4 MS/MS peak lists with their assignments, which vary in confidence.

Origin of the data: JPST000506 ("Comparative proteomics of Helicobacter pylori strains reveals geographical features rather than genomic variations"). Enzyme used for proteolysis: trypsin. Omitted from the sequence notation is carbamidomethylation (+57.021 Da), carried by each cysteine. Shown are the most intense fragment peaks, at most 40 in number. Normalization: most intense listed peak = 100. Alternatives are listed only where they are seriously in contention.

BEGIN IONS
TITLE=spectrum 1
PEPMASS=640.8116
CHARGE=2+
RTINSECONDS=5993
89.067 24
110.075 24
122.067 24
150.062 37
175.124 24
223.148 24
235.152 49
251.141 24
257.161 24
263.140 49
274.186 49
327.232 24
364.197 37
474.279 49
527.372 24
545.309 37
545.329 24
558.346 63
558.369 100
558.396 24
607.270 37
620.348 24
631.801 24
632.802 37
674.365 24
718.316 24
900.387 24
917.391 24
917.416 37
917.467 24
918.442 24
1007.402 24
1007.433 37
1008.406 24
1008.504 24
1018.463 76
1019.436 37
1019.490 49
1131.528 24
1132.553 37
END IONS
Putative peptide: RM(ox)VTLGEDTSR, fairly confident
Molecular formula: C50H89N17O20S
Mass error: -8.1 ppm
Stretches of unproven order: R1-G6, E7-D8
Labelled peaks: y1 (175.124), y5 (607.270), precursor-H2O²⁺ (631.801), b6 (674.365), b8 (918.442), b9 (1019.490)

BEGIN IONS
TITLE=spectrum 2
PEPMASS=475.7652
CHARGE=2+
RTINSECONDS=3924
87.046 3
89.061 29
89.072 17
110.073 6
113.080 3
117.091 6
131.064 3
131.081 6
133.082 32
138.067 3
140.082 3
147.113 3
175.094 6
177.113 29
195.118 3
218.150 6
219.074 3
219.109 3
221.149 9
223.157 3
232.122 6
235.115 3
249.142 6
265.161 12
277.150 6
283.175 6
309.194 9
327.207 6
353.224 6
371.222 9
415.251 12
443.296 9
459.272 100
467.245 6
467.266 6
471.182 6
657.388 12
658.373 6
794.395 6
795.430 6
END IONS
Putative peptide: RHPTLGNR, fairly confident
Molecular formula: C39H67N17O11
Mass error: -5.0 ppm
Stretches of unproven order: P3-T4, L5-R8
Labelled peaks: imm. H (110.073), b2-NH3 (277.150), y4 (459.272), precursor-NH3²⁺ (467.245), y6 (657.388), y7 (794.395)

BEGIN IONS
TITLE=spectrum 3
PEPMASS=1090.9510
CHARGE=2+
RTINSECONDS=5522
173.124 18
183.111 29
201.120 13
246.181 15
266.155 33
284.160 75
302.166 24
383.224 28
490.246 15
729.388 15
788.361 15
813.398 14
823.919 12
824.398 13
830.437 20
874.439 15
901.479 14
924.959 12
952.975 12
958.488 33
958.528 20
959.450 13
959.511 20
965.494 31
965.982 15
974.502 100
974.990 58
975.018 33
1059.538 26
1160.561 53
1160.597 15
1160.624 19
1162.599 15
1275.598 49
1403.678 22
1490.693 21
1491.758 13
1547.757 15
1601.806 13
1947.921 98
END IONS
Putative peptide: no peptide assigned

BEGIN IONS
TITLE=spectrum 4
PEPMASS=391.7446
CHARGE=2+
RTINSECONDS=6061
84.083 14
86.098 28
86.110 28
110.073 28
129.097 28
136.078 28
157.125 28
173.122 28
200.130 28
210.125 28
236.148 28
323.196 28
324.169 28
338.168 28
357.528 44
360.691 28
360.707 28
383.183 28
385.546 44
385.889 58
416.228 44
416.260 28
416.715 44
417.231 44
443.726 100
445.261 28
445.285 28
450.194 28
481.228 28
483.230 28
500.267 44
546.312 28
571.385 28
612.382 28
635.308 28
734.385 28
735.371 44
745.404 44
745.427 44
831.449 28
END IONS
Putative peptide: no reliable match